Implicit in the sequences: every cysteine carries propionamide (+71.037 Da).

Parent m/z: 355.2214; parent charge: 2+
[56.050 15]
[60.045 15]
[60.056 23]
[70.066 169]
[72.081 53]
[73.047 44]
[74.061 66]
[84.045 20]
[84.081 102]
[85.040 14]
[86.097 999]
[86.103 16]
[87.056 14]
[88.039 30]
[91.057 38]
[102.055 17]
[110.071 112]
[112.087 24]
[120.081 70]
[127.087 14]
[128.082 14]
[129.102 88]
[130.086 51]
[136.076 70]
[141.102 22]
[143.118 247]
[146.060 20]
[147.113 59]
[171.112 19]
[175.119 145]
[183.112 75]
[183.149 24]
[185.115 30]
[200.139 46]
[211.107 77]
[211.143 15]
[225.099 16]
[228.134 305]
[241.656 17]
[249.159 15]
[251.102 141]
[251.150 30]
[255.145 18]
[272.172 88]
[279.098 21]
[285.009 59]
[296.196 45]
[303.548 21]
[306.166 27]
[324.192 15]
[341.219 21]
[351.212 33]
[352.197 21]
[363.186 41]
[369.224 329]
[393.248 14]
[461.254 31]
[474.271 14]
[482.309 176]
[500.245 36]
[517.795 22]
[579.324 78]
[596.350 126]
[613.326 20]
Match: GLGLPPR (0.90); else LGGLPPR (0.05)
These differ by one swap of neighbours.
Theoretical neutral mass: 708.4283 Da | Source protein: Enolase-phosphatase E1 (ENOPH1, A0AAA9TBH1) | Species: Bos taurus | Order not fixed by the main ion series: G1-L2
Ion assignments under the best match: imm(L/I) = 86.097 | y3 = 369.224 | b3 = 228.134 | a2 = 143.118 | y4 = 482.309 | imm(P) = 70.066 | y1 = 175.119 | y2 = 272.172 | a3 = 200.139 | y3-18 = 351.212 | LP-28 internal = 183.149 | imm(R-17) = 112.087 | y3-17 = 352.197 | b4 = 341.219 | b2 = 171.112 | y2-17 = 255.145 | y4^2 = 241.656 | LP internal = 211.143

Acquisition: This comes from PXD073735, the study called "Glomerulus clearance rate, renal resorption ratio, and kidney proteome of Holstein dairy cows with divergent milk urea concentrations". Source species: Bos taurus. Experimental condition: strain: German Holstein; material: kidney cortex and medulla; medium: total mixed ration, 15% crude protein. The protein sample was treated with trypsin for digestion. MS/MS acquired on Q Exactive HF.